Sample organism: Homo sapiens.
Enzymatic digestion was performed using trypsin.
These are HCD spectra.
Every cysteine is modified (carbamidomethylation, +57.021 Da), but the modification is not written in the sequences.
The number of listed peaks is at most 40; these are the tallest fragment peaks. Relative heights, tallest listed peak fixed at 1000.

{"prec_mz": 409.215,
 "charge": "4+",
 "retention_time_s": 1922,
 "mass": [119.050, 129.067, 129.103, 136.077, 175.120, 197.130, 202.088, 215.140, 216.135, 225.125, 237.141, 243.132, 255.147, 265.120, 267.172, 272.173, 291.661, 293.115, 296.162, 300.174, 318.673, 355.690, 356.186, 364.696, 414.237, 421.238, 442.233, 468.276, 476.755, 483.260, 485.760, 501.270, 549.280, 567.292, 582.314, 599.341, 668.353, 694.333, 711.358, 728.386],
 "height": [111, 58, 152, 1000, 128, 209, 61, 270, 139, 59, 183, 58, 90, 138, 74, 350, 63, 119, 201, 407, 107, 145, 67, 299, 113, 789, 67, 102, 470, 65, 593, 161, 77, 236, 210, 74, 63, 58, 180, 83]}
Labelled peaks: 175.120 (y1), 272.173 (y2), 599.341 (y5), 300.174 (y5(2+)), 728.386 (y6), 364.696 (y6(2+)), 421.238 (y7(2+)), 485.760 (y8(2+)), 567.292 (y9(2+)), 216.135 (b2), 501.270 (b5), 255.147 (y2-17), 582.314 (y5-17), 291.661 (y5-17(2+)), 711.358 (y6-17), 355.690 (y6-18(2+)), 356.186 (y6-17(2+)), 476.755 (y8-18(2+)), 483.260 (b5-18), 265.120 (int(YE-28)), 293.115 (int(YE)), 414.237 (int(KN(deam)GL)), 136.077 (Imm-Y)
Likeliest peptide: SKN(deam)GLYEIENGRPR
Confidence: 0.99
Calculated mass: 1632.8220 Da
Share of listed intensity explained: 76%
Backbone bonds with an ion: 8 of 13
Species: Homo sapiens
Observed mass: 1632.831 Da
Stretches of unproven order: S1-K2, N3-L5, N10-R12